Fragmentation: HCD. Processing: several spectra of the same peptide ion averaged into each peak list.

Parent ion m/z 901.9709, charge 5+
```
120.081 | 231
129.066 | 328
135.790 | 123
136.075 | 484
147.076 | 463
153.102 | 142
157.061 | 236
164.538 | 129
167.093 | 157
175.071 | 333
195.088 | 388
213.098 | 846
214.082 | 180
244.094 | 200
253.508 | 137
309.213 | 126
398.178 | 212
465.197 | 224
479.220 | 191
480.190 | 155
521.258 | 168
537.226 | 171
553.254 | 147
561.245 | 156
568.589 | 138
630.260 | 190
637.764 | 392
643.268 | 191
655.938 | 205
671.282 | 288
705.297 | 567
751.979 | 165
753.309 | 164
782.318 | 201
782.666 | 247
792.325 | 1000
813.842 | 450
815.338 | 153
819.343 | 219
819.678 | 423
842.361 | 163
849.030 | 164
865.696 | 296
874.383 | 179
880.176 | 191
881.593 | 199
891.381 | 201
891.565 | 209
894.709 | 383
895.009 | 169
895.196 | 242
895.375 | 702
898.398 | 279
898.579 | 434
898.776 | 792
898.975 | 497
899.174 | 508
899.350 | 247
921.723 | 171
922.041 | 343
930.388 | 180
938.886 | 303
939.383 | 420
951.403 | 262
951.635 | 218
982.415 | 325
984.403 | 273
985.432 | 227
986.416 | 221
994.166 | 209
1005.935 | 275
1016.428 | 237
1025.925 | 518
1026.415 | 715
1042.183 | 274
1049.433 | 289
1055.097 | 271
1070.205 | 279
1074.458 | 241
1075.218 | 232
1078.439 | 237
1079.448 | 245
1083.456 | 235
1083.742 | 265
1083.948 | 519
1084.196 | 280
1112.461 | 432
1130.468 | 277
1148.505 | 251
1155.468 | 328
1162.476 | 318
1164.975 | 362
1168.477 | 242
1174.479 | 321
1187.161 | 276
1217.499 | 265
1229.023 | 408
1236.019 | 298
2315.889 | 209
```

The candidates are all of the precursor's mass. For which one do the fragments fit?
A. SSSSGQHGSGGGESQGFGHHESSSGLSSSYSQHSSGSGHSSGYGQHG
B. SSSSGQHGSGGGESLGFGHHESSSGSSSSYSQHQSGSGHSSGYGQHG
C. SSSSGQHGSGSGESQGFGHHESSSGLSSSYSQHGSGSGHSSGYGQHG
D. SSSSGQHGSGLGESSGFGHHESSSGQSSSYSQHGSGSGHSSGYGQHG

Candidate D, SSSSGQHGSGLGESSGFGHHESSSGQSSSYSQHGSGSGHSSGYGQHG. The counts of b and y ions that match are 13 for A, 13 for B, 23 for C and 26 for D.

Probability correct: 99%
Fragment matches: immonium F at 120.081, immonium Y at 136.075, a2 at 147.076, b2-H2O at 157.061, b2 at 175.071, y2-H2O at 195.088, y2 at 213.098, b3-H2O at 244.094, y4 at 398.178, y9^2 at 465.197, FGHH internal at 479.220, y11^2 at 537.226, y5 at 561.245, y14^2 at 637.764, b7 at 671.282, y7 at 705.297, y8 at 792.325, y17^2 at 813.842, b9 at 815.338, b26^3 at 819.343, b26^3 iso1 at 819.678, y18^2 at 895.375, precursor-NH3^5 at 898.579, precursor-NH3^5 iso1 at 898.776, precursor-NH3^5 iso2 at 898.975, precursor-NH3^5 iso3 at 899.174, y28^3 at 921.723, y19-NH3^2 at 930.388, y19^2 at 938.886, y19^2 iso1 at 939.383, y20^2 at 982.415, b11 at 985.432, y10 at 986.416, y21^2 at 1025.925, y21^2 iso1 at 1026.415, y33^3 at 1083.456, b23-NH3^2 at 1083.948, y34^3 at 1112.461, y12 at 1130.468, y35^3 at 1155.468, y36^3 at 1174.479, y13 at 1217.499